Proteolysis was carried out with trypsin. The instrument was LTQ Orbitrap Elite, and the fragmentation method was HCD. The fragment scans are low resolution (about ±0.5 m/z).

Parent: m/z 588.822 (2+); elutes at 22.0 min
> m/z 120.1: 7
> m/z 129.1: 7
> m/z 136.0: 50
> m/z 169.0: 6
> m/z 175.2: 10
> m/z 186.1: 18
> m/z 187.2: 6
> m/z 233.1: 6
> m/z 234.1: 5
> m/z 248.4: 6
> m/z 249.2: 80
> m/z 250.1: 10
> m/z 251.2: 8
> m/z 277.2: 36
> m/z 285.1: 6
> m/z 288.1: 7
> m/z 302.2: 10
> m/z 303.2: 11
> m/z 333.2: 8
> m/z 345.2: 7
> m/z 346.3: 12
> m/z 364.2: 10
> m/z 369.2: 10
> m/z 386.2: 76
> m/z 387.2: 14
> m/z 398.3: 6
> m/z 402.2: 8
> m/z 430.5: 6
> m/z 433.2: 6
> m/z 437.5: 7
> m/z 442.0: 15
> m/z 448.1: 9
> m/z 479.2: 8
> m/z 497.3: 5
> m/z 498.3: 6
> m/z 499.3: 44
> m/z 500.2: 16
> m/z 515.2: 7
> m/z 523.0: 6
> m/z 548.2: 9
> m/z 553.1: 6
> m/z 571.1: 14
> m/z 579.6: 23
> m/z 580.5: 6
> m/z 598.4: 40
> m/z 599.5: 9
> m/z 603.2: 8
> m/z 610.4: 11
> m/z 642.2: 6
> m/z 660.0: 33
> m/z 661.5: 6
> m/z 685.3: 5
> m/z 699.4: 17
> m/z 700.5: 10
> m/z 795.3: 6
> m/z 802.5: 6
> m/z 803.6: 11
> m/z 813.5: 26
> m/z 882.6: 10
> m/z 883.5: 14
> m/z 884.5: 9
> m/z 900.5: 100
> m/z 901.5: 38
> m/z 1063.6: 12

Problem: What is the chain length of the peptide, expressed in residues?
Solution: 10 residues.

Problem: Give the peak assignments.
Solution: y8 900.5, a2 249.2, y3 386.2, imm Y 136.0, y4 499.3, y5 598.4, y8 isotope 901.5, b2 277.2, y7 813.5, p-18^2 579.6, y6 699.4, y4 isotope 500.2, y8-18^2 442.0, y8-17 883.5, y3 isotope 387.2, b3-18 346.3, y9 1063.6, b3 364.2, y8-18 882.6, y6 isotope 700.5, y3-17 369.2, y1 175.2, y8-17 isotope 884.5, y5 isotope 599.5, y7-18^2 398.3, b6-17 661.5

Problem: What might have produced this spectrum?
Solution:
- LYSNTVIPNR 0.99

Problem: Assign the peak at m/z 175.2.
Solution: It is y1 at m/z 175.2: the last residue (R), charge 1+.

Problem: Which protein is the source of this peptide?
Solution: DNA-directed RNA polymerase subunit beta (rpoB, B8I5N2, Ruminiclostridium cellulolyticum), residues 156 to 165.

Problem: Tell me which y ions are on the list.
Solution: y1, y3, y4, y5, y6, y7, y8 and y9.